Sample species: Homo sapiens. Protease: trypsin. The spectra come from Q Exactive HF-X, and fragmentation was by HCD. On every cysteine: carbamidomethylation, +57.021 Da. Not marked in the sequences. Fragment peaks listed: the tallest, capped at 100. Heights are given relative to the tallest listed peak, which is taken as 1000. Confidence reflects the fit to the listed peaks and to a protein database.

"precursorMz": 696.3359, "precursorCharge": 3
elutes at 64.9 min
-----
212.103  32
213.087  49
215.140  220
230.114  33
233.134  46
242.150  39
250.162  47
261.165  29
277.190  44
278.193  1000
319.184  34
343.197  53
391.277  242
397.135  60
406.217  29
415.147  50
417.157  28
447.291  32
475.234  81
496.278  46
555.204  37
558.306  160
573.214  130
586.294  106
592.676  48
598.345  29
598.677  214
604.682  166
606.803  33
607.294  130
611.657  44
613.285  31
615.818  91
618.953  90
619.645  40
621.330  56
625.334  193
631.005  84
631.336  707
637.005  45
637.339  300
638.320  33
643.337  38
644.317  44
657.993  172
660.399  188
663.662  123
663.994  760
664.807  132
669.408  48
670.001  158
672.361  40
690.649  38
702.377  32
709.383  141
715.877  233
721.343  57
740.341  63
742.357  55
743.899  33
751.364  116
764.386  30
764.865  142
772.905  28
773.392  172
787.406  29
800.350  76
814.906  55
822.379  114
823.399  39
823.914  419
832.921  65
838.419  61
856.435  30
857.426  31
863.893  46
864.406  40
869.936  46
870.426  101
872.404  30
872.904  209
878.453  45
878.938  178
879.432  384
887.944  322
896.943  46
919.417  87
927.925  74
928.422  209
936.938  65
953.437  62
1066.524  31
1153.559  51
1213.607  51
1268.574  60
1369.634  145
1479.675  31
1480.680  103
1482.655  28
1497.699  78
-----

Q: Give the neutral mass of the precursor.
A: Applying (m/z − 1.00728) × 3 yields 2085.986 Da.

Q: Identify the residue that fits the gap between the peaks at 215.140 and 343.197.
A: Gap: 128.057 | Match: glutamine (Q) | Residue mass: 128.059

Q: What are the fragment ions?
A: 278.19 y2+, 621.33 y4+, 607.29 y9++, 664.81 y10++, 721.34 y11++, 764.87 y12++, 822.38 y13++, 872.90 y14++, 936.94 y15++, 215.14 b2+, 343.20 b3+, 814.91 b14++, 261.17 y2-NH3+, 558.31 y9-H3PO4++, 615.82 y10-H3PO4++, 672.36 y11-H3PO4++, 715.88 y12-H3PO4++, 773.39 y13-H3PO4++, 823.91 y14-H3PO4++, 863.89 y14-H2O++, 887.94 y15-H3PO4++, 927.93 y15-H2O++, 928.42 y15-NH3++, 742.36 b7-NH3+

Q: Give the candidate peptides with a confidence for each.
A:
1. TLQTDSIDSFETQR(+6)T(ph)PR(+6) | 95%